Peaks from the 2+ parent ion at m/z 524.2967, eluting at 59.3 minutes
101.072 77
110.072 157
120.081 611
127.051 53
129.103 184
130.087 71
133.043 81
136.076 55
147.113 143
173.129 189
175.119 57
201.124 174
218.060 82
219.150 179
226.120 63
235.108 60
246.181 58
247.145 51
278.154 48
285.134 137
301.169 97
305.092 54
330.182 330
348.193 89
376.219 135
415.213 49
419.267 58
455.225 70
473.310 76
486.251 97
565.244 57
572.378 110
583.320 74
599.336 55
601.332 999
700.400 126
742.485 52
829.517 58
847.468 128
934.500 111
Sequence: LSFVPQTQK (almost certain)
Monoisotopic mass: 1046.5760 Da
Bond coverage: 6 of 8
Protein match: Synaptopodin-2 (Synpo2, E9Q1U2)
Protein's organism: Mus musculus
Precursor neutral mass: 1046.579 Da
Fragment annotation: 601.33 is y5+ | 120.08 is imm(F) | 330.18 is b3-H2O+ | 173.13 is a2+ | 129.10 is y1-H2O+ | 219.15 is int FV-CO | 201.12 is b2+ | 147.11 is y1+ | 376.22 is y3+ | 847.47 is y7+ | 700.40 is y6+ | 934.50 is y8+ | 301.17 is y5++ | 348.19 is b3+ | 101.07 is imm(Q) | 583.32 is y5-H2O+ | 130.09 is y1-NH3+ | 455.23 is int PQTQ | 226.12 is int PQ | 235.11 is int SF | 247.15 is int FV
Looks chimeric with: C(cam)GSGIVGAVVK/2 at m/z 523.79, with 218.06 is b2+ | 246.18 is y2+ | 305.09 is b3+ | 473.31 is y5+ | 572.38 is y6+ | 742.49 is y8+ | 829.52 is y9+

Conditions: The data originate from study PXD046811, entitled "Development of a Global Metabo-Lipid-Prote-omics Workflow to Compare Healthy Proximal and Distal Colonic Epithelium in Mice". The sample analysed here came from Mus musculus. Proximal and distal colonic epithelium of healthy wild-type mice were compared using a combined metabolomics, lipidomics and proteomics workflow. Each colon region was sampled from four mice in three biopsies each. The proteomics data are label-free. Sample conditions: genotype: wild type; health: healthy. Enzyme used for proteolysis: trypsin. Fragmentation: HCD; instrument: Q Exactive HF-X.